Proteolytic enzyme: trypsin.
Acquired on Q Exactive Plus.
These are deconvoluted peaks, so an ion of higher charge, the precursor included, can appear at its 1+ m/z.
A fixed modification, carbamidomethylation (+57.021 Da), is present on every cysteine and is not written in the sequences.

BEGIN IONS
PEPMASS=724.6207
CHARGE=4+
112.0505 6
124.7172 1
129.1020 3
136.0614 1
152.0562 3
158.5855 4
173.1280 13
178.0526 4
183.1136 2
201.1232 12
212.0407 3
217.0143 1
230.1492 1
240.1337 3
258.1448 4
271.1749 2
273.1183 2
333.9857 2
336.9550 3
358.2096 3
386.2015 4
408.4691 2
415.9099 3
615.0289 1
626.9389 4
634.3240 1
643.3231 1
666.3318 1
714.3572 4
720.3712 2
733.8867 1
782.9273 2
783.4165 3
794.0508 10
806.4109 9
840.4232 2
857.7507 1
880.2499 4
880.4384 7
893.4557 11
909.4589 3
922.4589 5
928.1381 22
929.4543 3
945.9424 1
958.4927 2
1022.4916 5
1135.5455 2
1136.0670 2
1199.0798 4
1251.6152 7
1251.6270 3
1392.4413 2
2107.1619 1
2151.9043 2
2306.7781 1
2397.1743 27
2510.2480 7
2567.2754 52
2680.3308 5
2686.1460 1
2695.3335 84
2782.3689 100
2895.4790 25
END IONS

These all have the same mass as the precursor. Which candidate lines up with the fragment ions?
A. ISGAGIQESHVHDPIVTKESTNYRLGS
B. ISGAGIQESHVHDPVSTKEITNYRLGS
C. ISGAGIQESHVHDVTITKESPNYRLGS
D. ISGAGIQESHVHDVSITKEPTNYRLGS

C, ISGAGIQESHVHDVTITKESPNYRLGS.

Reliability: very strong, 99%
Fragment annotation:
m/z 173.1280: a2
m/z 183.1136: b2-H2O
m/z 201.1232: b2
m/z 230.1492: a3
m/z 240.1337: b3-H2O
m/z 258.1448: b3
m/z 273.1183: internal-SGAG
m/z 358.2096: a5
m/z 386.2015: b5
m/z 720.3712: p-NH3++++
m/z 782.9273: y14++
m/z 806.4109: y7
m/z 840.4232: y15++
m/z 893.4557: y8
m/z 928.1381: y26+++
m/z 958.4927: y17++
m/z 1022.4916: y9
m/z 1199.0798: y21++
m/z 1251.6270: y11
m/z 2397.1743: y21
m/z 2510.2480: y22
m/z 2567.2754: y23
m/z 2695.3335: y25
m/z 2782.3689: y26